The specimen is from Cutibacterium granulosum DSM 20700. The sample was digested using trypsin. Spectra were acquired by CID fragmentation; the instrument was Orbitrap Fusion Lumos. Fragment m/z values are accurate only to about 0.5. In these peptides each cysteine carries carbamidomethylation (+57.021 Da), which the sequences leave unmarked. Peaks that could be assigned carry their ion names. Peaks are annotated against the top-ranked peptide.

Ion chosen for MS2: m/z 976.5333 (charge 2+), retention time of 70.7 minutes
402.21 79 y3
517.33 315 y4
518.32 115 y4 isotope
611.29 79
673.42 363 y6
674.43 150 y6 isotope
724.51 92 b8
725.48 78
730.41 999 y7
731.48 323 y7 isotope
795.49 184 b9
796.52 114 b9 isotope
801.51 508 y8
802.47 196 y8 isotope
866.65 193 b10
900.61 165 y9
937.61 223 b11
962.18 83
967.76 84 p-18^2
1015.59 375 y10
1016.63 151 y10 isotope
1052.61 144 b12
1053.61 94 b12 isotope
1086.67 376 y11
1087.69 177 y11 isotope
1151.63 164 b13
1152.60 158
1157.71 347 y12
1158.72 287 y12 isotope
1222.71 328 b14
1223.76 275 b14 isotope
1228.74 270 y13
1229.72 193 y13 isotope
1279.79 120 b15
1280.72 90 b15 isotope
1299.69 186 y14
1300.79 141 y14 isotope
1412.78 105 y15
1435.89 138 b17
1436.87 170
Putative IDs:
1. VAALNALAAAADVAGGVN(deam)NIR 0.80
2. VAALNALAAAADVAGGVNN(deam)IR 0.15
From protein: Endoribonuclease L-PSP (H641_04986, U1FCN7); Protein positions: 68-88; Organism: Cutibacterium granulosum; Measured neutral mass: 1951.052 Da